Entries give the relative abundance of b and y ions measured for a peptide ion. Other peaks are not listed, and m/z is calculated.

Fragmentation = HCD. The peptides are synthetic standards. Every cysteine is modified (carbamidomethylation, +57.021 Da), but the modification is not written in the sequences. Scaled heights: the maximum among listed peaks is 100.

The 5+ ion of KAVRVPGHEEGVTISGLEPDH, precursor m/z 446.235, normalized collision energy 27
156.077 [71] (y1),
184.582 [9] (y3 2+),
271.104 [22] (y2),
305.645 [10] (y5 2+),
334.156 [2] (y6 2+),
368.156 [97] (y3),
377.672 [6] (y7 2+),
387.544 [7] (b11 3+),
420.567 [15] (b12 3+),
423.259 [4] (b8 2+),
454.249 [68] (b13 3+),
487.780 [6] (b9 2+),
497.199 [32] (y4),
520.955 [6] (b15 3+),
539.962 [5] (b16 3+),
552.301 [9] (b10 2+),
554.377 [3] (b5),
580.812 [37] (b11 2+),
610.283 [6] (y5),
630.346 [74] (b12 2+),
667.305 [21] (y6),
680.870 [100] (b13 2+),
737.412 [16] (b14 2+),
754.337 [12] (y7),
809.439 [23] (b16 2+),
845.510 [2] (b8)

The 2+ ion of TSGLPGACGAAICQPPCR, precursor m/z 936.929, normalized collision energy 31
175.119 [9] (y1),
189.087 [5] (b2),
246.108 [32] (b3),
359.193 [5] (b4),
432.202 [7] (y3),
529.255 [62] (y4),
584.304 [6] (b7),
657.314 [11] (y5),
757.837 [100] (y14 2+),
814.379 [4] (y15 2+),
817.344 [29] (y6),
930.428 [19] (y7),
943.430 [4] (b11),
1001.466 [35] (y8),
1072.503 [10] (y9),
1129.524 [28] (y10),
1289.555 [35] (y11),
1360.592 [10] (y12),
1417.613 [13] (y13),
1514.666 [69] (y14)

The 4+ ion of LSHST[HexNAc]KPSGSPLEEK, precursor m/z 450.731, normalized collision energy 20
147.113 [29] (y1),
201.123 [14] (b2),
276.155 [100] (y2),
308.171 [65] (y5 2+),
338.182 [41] (b3),
405.198 [88] (y3),
428.214 [9] (b11 3+),
472.240 [69] (y9 2+),
518.282 [27] (y4),
521.264 [64] (b8 2+),
562.944 [23] (y14 3+),
593.291 [41] (b10 2+),
615.335 [62] (y5),
688.351 [29] (y11 2+),
943.473 [13] (y9)

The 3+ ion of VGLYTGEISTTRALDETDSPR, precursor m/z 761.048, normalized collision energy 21
270.181 [28] (b3),
359.204 [6] (y3),
433.245 [17] (b4),
534.292 [11] (b5),
681.336 [6] (y12 2+),
704.321 [6] (y6),
724.852 [28] (y13 2+),
781.394 [22] (y14 2+),
819.348 [6] (y7),
845.916 [11] (y15 2+),
874.427 [72] (y16 2+),
924.950 [100] (y17 2+),
1006.482 [61] (y18 2+),
1063.024 [6] (y19 2+),
1091.535 [17] (y20 2+)

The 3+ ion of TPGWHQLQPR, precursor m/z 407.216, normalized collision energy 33
175.119 [37] (y1),
199.108 [11] (b2),
256.129 [2] (b3),
257.161 [2] (y4 2+),
272.172 [67] (y2),
354.167 [2] (b6 2+),
389.720 [86] (y6 2+),
400.230 [43] (y3),
474.738 [7] (b8 2+),
482.759 [12] (y7 2+),
511.270 [41] (y8 2+),
513.314 [84] (y4),
559.796 [26] (y9 2+),
641.373 [100] (y5),
778.432 [43] (y6),
964.511 [4] (y7),
1021.533 [6] (y8)

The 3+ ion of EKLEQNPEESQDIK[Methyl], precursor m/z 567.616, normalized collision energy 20
161.128 [5] (y1),
274.213 [22] (y2),
302.669 [4] (y5 2+),
367.190 [3] (y6 2+),
371.229 [2] (b3),
371.690 [9] (b6 2+),
389.239 [5] (y3),
420.217 [4] (b7 2+),
480.238 [100] (y8 2+),
484.738 [19] (b8 2+),
500.271 [5] (b4),
517.298 [7] (y4),
537.259 [14] (y9 2+),
549.259 [11] (b9 2+),
592.775 [5] (b10 2+),
601.288 [4] (y10 2+),
604.330 [32] (y5),
628.330 [7] (b5),
714.318 [9] (b12 2+),
722.352 [6] (y12 2+),
733.373 [70] (y6),
742.373 [32] (b6),
862.415 [8] (y7),
959.468 [25] (y8),
968.468 [4] (b8)

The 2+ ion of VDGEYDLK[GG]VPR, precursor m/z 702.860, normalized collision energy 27
175.119 [15] (y1),
215.103 [27] (b2),
272.124 [16] (b3),
272.172 [97] (y2),
371.240 [52] (y3),
401.167 [28] (b4),
502.780 [22] (y7 2+),
567.301 [7] (y8 2+),
595.812 [39] (y9 2+),
613.378 [64] (y4),
653.325 [29] (y10 2+),
679.257 [10] (b6),
726.462 [59] (y5),
841.489 [100] (y6),
1004.552 [100] (y7),
1034.479 [22] (b8),
1133.595 [34] (y8),
1190.616 [49] (y9),
1305.643 [15] (y10)

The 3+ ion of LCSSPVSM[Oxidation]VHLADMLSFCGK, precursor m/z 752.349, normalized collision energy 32
147.113 [23] (y1),
204.134 [28] (y2),
274.122 [85] (b2),
361.154 [9] (b3),
364.165 [36] (y3),
511.233 [18] (y4),
598.265 [42] (y5),
639.802 [9] (y11 2+),
711.349 [21] (y6),
806.370 [45] (y14 2+),
842.390 [39] (y7),
855.904 [19] (y15 2+),
904.431 [100] (y16 2+),
947.947 [34] (y17 2+),
957.417 [19] (y8),
991.463 [67] (y18 2+),
1028.454 [47] (y9),
1071.478 [19] (y19 2+),
1141.538 [34] (y10),
1278.597 [40] (y11)

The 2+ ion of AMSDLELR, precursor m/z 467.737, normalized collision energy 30
175.119 [6] (y1),
203.085 [12] (b2),
288.203 [12] (y2),
290.117 [2] (b3),
417.246 [7] (y3),
530.330 [22] (y4),
645.357 [13] (y5),
732.389 [100] (y6),
863.429 [4] (y7)